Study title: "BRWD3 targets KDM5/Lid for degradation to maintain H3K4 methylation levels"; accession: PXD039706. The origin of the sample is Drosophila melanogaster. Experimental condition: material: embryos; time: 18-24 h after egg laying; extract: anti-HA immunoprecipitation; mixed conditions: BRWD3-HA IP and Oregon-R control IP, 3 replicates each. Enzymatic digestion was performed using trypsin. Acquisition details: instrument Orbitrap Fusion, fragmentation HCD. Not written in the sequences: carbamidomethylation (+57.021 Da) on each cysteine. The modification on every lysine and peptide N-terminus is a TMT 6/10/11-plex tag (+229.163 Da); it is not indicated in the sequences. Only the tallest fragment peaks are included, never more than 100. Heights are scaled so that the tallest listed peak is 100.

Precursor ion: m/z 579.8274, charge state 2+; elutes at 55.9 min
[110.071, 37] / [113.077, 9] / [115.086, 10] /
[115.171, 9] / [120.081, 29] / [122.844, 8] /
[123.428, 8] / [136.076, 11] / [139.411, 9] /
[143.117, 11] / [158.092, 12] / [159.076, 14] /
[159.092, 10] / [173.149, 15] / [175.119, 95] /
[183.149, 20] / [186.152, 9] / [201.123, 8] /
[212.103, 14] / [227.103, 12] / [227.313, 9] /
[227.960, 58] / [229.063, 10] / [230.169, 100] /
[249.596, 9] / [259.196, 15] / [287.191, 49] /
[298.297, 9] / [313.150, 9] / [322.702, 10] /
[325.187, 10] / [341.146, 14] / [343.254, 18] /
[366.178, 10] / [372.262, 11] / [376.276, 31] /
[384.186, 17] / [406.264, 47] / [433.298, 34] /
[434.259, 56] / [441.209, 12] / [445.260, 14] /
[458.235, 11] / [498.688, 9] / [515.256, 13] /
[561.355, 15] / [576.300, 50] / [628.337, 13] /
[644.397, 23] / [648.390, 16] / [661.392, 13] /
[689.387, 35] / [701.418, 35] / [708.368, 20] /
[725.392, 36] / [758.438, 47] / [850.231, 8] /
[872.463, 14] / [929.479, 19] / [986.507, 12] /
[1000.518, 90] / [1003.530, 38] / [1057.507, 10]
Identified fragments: 120.081 = imm(F); 158.092 = y1-NH3; 175.119 = y1; 212.103 = int. GGP; 230.169 = tag ion; 259.196 = a1; 287.191 = b1; 325.187 = int. PLGG; 341.146 = int. GGPE; 384.186 = y3-NH3; 406.264 = a2; 434.259 = b2; 441.209 = y4-NH3; 458.235 = y4; 515.256 = y5; 628.337 = y6; 644.397 = b4; 701.418 = b5; 708.368 = y7-NH3; 725.392 = y7; 758.438 = b6; 872.463 = y8
Proposed sequence: GFPLGGPER
Est. probability: 99%
Modified residues: only the fixed ones
Theoretical neutral mass: 1157.6396 Da
Mass error: +0.6 ppm
Explained intensity: 48%
Bonds covered: 7 of 8
Neutral mass: 1157.640 Da
Residues whose order the peaks leave open: P7-E8